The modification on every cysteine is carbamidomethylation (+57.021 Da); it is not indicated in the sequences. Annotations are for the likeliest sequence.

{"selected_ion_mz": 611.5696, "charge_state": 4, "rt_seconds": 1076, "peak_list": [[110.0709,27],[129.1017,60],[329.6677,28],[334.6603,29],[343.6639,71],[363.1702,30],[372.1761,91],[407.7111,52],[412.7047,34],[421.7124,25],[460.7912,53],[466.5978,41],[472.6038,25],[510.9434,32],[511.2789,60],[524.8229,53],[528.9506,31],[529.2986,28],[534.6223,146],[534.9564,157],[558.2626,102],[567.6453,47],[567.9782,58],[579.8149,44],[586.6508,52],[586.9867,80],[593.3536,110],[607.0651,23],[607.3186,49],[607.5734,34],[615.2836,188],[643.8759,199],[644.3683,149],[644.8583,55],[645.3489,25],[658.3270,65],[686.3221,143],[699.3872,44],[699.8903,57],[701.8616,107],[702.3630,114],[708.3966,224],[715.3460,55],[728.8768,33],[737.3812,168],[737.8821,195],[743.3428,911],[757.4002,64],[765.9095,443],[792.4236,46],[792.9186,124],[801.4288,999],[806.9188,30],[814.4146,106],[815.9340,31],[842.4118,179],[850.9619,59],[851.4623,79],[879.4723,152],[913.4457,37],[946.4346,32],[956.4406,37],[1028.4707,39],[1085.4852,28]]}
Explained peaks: 801.4288 is y14++; 743.3428 is b9+; 765.9095 is y13++; 708.3966 is y12++; 643.8759 is y11++; 615.2836 is b7+; 842.4118 is b10+; 534.9564 is y14+++ M+1; 879.4723 is y16++; 534.6223 is y14+++; 686.3221 is b8+; 792.9186 is y14-NH3++; 593.3536 is y10++; 814.4146 is a10+; 558.2626 is b6+; 372.1761 is b9++; 586.9867 is y16+++ M+1; 851.4623 is y15++ M+1; 343.6639 is b8++; 658.3270 is a8+; 757.4002 is y13-NH3++; 129.1017 is y1-H2O+; 850.9619 is y15++; 567.9782 is y15+++ M+1; 699.8903 is y12-NH3++; 715.3460 is a9+; 524.8229 is y9++; 460.7912 is y8++; 586.6508 is y16+++; 607.3186 is p-NH3++++; 567.6453 is y15+++; 792.4236 is y14-H2O++; 699.3872 is y12-H2O++; 1028.4707 is b12+; 913.4457 is b11+; 607.5734 is p-NH3++++ M+1; 412.7047 is b10-H2O++; 510.9434 is y13+++; 363.1702 is b9-H2O++; 334.6603 is b8-H2O++; 110.0709 is immonium H; 421.7124 is b10++; 472.6038 is y12+++; 607.0651 is p-H2O++++
Best match: GRGTADGAGVADETHQGPRPPLRK
Confidence in the match: 90%
Chemical formula: C101H167N37O34
Error: +0.7 ppm
Bonds covered: 11 of 23
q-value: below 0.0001
Precursor neutral mass: 2442.249 Da
Order taken from the database: G1-D6, G17-K24

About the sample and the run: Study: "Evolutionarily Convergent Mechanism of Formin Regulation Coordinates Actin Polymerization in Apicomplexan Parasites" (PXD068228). Sample origin: Toxoplasma gondii ME49. Sample details: strain: ME49; extract: in-gel tryptic digest. Proteins were proteolysed with trypsin. Mass spectrometer: Orbitrap Eclipse.